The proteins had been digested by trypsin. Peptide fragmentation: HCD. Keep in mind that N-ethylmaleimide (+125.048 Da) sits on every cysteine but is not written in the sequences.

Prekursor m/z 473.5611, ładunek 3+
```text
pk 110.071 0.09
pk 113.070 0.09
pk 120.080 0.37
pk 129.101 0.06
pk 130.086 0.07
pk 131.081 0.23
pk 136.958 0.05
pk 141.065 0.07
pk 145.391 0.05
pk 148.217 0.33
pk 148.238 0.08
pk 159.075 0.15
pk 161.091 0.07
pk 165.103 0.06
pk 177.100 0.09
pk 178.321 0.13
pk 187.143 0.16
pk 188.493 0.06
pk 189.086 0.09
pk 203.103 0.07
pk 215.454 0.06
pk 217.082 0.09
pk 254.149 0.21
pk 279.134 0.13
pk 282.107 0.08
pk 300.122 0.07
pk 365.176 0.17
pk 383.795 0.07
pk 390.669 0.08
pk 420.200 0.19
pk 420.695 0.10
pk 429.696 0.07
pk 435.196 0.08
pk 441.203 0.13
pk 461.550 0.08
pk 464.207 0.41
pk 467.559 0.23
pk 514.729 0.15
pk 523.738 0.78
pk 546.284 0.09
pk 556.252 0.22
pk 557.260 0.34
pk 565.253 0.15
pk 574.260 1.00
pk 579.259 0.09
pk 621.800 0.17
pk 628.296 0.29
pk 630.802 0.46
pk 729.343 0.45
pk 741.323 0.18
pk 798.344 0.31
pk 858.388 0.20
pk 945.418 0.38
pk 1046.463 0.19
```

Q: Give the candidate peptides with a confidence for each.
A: GTLTTSETAHNMR
P(correct): 99%
Not ruled out: none in contention

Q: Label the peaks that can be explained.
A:
574.26: y10^2
523.74: y9^2
630.80: y11^2
729.34: y6
464.21: y8-H2O^2
945.42: y8
557.26: y4
628.30: y5
131.08: a2
467.56: parent-H2O^3
254.15: b3-H2O
858.39: y7
420.20: y3
1046.46: y9
621.80: y11-H2O^2
365.18: y6^2
565.25: y10-H2O^2
514.73: y9-H2O^2
159.08: b2
279.13: y4^2
420.70: y7-H2O^2
189.09: int(TS)
110.07: imm(H)
217.08: int(SE)
161.09: int(TS-CO)
141.07: b2-H2O
429.70: y7^2
203.10: int(TT)

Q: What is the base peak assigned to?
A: m/z: 574.260 | Ion: y10^2 | Description: the last 10 residues (TTSETAHNMR), charge 2+

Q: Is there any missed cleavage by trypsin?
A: None were missed.